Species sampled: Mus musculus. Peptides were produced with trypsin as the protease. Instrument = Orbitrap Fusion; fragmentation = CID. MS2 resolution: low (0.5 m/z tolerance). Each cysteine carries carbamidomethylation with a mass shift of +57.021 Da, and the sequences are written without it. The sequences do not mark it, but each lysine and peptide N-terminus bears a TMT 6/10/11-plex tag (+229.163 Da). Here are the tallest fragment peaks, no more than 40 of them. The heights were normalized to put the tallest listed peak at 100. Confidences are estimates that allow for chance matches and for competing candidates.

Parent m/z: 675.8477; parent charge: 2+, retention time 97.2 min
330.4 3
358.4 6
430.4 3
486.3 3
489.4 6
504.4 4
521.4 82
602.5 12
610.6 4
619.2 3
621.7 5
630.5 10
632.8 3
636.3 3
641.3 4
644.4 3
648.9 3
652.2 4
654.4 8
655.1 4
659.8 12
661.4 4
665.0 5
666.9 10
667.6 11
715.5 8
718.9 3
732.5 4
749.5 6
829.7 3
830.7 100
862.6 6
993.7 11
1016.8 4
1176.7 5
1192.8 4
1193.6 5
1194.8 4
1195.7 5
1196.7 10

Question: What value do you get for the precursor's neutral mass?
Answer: That works out to 1349.681 Da: (m/z − 1.00728) × 2.

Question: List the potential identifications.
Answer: QMLLDWCR 0.99

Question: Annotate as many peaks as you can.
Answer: 330.4: a1; 358.4: b1; 489.4: b2; 504.4: y3-NH3; 521.4: y3; 602.5: b3; 636.3: y4; 666.9: p-H2O 2+; 715.5: b4; 732.5: y5-NH3; 749.5: y5; 830.7: b5; 862.6: y6; 993.7: y7; 1016.8: b6; 1176.7: b7

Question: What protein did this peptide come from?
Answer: Smoothelin (Smtn, Q921U8), residues 809 to 816.